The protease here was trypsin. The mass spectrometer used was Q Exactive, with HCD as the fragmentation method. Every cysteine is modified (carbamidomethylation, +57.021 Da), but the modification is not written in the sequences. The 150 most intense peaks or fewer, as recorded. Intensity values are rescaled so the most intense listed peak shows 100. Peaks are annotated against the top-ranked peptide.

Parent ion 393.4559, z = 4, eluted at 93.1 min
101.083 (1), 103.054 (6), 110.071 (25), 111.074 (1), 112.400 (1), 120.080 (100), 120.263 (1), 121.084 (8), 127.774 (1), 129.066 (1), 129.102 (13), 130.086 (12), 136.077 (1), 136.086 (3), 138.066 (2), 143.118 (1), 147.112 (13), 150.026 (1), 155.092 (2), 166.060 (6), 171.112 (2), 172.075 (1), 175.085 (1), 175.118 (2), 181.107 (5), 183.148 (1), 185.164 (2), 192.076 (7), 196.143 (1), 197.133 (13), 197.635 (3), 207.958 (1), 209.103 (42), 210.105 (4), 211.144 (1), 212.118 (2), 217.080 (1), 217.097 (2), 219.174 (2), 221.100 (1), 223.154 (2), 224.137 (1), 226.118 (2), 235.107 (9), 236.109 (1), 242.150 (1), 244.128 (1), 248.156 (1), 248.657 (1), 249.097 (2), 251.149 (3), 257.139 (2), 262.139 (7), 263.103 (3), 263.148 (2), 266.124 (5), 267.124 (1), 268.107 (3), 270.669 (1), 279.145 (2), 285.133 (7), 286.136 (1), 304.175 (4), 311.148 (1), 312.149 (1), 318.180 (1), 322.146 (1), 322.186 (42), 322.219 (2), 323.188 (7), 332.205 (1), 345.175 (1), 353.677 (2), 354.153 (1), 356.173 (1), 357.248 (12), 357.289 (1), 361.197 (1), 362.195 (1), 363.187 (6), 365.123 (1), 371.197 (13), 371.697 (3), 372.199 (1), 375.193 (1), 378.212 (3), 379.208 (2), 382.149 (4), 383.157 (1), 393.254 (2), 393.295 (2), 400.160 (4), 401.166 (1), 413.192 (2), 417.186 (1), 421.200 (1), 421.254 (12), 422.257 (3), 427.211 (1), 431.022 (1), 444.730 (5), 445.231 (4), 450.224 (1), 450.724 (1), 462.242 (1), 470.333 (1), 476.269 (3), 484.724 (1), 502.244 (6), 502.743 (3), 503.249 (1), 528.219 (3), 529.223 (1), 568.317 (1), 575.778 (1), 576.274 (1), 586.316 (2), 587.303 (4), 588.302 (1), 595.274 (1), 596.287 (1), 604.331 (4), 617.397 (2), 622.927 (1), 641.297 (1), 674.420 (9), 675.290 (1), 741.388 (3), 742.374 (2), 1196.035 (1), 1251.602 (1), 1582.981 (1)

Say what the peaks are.
imm(H) 110.071 | imm(H) iso1 111.074 | imm(F) 120.080 | imm(F) iso1 121.084 | y1-H2O+ 129.102 | y1-NH3+ 130.086 | y1+ 147.112 | a2+ 181.107 | b2+ 209.103 | b2+ iso1 210.105 | internal TD 217.080 | internal HL-CO 223.154 | internal FD-CO 235.107 | internal FD-CO iso1 236.109 | internal QI 242.150 | y2-H2O+ 244.128 | internal HL 251.149 | internal FH-CO 257.139 | y2+ 262.139 | internal FD 263.103 | internal HQ 266.124 | internal HQ iso1 267.124 | internal FH 285.133 | internal FH iso1 286.136 | b3-H2O+ 304.175 | b3+ 322.186 | b3+ iso1 323.188 | y3-H2O+ 345.175 | y6-H2O++ 362.195 | y3+ 363.187 | y6++ 371.197 | y6++ iso1 371.697 | y6++ iso2 372.199 | internal HQI 379.208 | internal DFH 400.160 | internal DFH iso1 401.166 | internal FHQ 413.192 | b4+ 421.254 | b4+ iso1 422.257 | y7++ 444.730 | y7++ iso1 445.231 | y4+ 476.269 | y8++ 502.244 | y8++ iso1 502.743 | y8++ iso2 503.249 | internal DFHQ 528.219 | internal DFHQ iso1 529.223 | b5+ 568.317 | y9++ 575.778 | y5-H2O+ 586.316 | y5-NH3+ 587.303 | y5-NH3+ iso1 588.302 | y5+ 604.331 | y6+ 741.388

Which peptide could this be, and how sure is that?
1. AHLVFDFHQITDK (confidence 0.99)

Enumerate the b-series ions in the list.
b2, b3, b4 and b5.

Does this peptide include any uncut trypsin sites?
None were missed.

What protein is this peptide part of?
Adenylosuccinate synthetase (DASC09_045980, A0AAV5QSZ9, Saccharomycopsis crataegensis), residues 103 to 115.